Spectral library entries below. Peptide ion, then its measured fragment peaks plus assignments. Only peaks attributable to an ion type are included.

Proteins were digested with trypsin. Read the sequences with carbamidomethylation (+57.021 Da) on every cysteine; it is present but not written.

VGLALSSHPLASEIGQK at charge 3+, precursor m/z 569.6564
add_peak(86.096, 400) <imm. L/I>
add_peak(258.141, 200) <y2-NH3>
add_peak(270.182, 599) <b3>
add_peak(540.300, 400) <y10^2>
add_peak(583.801, 200) <y11^2>
add_peak(683.865, 400) <y13^2>
add_peak(719.390, 999) <y14^2>
add_peak(775.931, 200) <y15^2>
add_peak(804.456, 799) <y16^2>
add_peak(845.489, 200) <y8>
add_peak(942.528, 999) <y9>
add_peak(1166.624, 400) <y11>
Confidence: 99%

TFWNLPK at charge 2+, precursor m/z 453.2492
add_peak(86.097, 32) <imm. L/I>
add_peak(120.084, 77) <imm. F>
add_peak(159.092, 21) <imm. W>
add_peak(221.126, 562) <a2>
add_peak(244.162, 235) <y2>
add_peak(249.120, 136) <b2>
add_peak(301.130, 103) <internal WN>
add_peak(334.157, 26) <internal FW>
add_peak(402.726, 45) <y6^2>
add_peak(414.213, 52) <internal WNL>
add_peak(435.210, 39) <b3>
add_peak(444.243, 26) <parent-H2O^2>
add_peak(471.303, 168) <y4>
add_peak(561.289, 34) <internal FWNL>
add_peak(640.345, 39) <y5-NH3>
add_peak(657.376, 999) <y5>
add_peak(804.446, 123) <y6>
Confidence: 95%